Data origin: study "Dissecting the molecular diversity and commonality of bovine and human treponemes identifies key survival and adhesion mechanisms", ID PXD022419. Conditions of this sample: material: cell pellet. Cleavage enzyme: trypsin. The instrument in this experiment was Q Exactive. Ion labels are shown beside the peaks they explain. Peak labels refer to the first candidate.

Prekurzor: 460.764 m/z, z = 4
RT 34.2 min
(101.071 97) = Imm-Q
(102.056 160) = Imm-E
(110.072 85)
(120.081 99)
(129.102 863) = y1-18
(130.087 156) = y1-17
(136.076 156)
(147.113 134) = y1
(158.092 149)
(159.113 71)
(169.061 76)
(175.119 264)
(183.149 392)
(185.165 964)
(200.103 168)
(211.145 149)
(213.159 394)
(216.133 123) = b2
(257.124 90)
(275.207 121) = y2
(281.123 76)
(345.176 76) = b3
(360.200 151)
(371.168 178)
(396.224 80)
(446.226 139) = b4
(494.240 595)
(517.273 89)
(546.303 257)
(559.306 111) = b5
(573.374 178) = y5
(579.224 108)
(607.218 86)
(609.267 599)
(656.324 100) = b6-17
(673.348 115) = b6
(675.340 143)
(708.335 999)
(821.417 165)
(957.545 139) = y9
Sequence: SKETLNPLANAQAQVKK
Posterior probability: 0.99
Molecular formula: C79H138N24O26 | Share of listed intensity explained: 28% | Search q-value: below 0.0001 | Precursor neutral mass: 1839.027 Da
Probable second peptide in the scan: VLVDSMTR (2+, m/z 460.75): y1 175.119, b2 213.159, y4 494.240, y5 609.267, y6 708.335, y7 821.417